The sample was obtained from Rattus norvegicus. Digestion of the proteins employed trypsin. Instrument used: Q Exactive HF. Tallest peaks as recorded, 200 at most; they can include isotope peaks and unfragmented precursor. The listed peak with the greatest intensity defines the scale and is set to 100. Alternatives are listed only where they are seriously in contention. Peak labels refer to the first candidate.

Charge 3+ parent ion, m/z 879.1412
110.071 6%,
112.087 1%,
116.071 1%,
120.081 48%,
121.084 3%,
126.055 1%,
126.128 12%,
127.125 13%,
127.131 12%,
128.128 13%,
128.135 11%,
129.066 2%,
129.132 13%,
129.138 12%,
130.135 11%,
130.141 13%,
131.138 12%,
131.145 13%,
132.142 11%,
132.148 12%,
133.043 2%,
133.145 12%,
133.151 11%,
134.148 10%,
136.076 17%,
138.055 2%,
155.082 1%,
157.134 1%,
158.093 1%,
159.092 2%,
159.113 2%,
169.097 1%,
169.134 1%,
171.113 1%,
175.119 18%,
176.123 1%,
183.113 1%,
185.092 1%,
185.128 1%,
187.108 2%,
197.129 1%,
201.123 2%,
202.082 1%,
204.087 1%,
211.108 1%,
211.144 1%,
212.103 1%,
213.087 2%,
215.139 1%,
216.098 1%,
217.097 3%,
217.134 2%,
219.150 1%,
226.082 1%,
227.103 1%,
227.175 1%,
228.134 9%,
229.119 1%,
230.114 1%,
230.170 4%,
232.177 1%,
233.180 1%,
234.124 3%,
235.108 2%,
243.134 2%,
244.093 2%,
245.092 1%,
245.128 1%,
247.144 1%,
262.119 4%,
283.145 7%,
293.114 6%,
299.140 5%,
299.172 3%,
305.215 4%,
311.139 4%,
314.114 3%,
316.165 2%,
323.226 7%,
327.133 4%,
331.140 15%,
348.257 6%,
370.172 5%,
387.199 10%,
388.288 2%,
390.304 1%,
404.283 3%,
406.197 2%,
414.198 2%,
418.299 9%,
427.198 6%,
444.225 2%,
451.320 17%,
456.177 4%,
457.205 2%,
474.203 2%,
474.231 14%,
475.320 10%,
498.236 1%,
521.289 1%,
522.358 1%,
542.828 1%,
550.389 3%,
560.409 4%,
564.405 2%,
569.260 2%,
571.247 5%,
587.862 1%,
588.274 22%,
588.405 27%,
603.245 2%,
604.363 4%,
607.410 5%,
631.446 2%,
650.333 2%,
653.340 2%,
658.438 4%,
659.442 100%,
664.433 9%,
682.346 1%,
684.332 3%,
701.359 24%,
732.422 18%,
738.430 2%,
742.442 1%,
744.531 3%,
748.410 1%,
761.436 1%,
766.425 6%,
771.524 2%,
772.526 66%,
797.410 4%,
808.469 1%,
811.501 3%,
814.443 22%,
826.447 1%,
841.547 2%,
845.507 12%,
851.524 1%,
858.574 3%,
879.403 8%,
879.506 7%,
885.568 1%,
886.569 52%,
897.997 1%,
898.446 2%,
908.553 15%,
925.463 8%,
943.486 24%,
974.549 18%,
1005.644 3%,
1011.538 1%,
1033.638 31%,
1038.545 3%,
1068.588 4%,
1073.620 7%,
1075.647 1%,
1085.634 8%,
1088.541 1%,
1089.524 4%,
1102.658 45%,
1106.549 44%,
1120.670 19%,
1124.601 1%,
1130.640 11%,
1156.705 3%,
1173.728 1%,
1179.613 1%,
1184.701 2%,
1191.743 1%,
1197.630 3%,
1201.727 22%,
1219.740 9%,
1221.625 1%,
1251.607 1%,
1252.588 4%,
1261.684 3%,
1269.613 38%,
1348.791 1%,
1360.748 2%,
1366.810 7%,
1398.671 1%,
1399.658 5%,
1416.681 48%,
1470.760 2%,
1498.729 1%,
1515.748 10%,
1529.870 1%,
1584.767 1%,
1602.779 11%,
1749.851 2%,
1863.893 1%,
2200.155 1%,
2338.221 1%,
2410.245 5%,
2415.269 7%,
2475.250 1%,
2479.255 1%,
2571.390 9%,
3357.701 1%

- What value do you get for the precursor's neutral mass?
  It comes to 2634.402 Da, via (m/z − 1.00728) × 3.

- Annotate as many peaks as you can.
  112.087 imm(R-17) | 120.081 imm(F) | 121.084 imm(F) M+1 | 126.128 tag reporter | 127.125 tag reporter | 127.131 tag reporter | 128.128 tag reporter | 128.135 tag reporter | 129.132 tag reporter | 129.138 tag reporter | 130.135 tag reporter | 130.141 tag reporter | 131.138 tag reporter | 131.145 tag reporter | 132.142 tag reporter | 132.148 tag reporter | 133.145 tag reporter | 133.151 tag reporter | 134.148 tag reporter | 136.076 imm(Y) | 157.134 internal-LA-28 | 158.093 y1-17 | 159.113 internal-SV-28 | 169.097 internal-SV-18 | 171.113 internal-GL | 175.119 y1 | 176.123 y1 M+1 | 185.092 internal-SP | 185.128 internal-LA | 187.108 internal-SV | 202.082 internal-NS | 213.087 internal-PD | 215.139 internal-EI-28 | 217.097 internal-FS-18 | 219.150 internal-VF-28 | 227.175 internal-IL | 228.134 internal-LN | 234.124 internal-NF-28 | 235.108 internal-FS | 243.134 internal-EI | 247.144 internal-VF | 262.119 internal-NF | 283.145 internal-FY-28 | 293.114 internal-YE | 299.140 internal-YY-28 | 299.172 internal-ALN | 305.215 tag ion | 311.139 internal-FY | 327.133 internal-YY | 370.172 y3-17 | 387.199 y3 | 390.304 a1 | 406.197 internal-YEI | 418.299 b1 | 456.177 internal-YYE | 457.205 y4-17 | 474.203 internal-FYY | 474.231 y4 | 475.320 b2 | 560.409 a3 | 569.260 internal-YYEI | 571.247 y5-17 | 588.274 y5 | 588.405 b3 | 603.245 internal-FYYE | 631.446 a4 | 659.442 b4 | 684.332 y6-17 | 701.359 y6 | 744.531 a5 | 772.526 b5 | 797.410 y7-17 | 814.443 y7 | 858.574 a6 | 886.569 b6 | 943.486 y8 | 1005.644 a7 | 1033.638 b7 | 1088.541 y9-18 | 1089.524 y9-17 | 1102.658 b8-18 | 1106.549 y9 | 1120.670 b8 | 1191.743 a9 | 1201.727 b9-18 | 1219.740 b9 | 1251.607 y10-18 | 1252.588 y10-17 | 1269.613 y10 | 1348.791 b10-18 | 1366.810 b10 | 1398.671 y11-18 | 1399.658 y11-17 | 1416.681 y11 | 1498.729 y12-17 | 1515.748 y12 | 1529.870 b11 | 1584.767 y13-18 | 1602.779 y13 | 1749.851 y14 | 1863.893 y15

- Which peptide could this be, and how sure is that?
    [+304.2071]-LGLALNFSVFYYEILNSPDR: 0.99

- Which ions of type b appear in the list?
  b1, b2, b3, b4, b5, b6, b7, b8, b9, b10 and b11.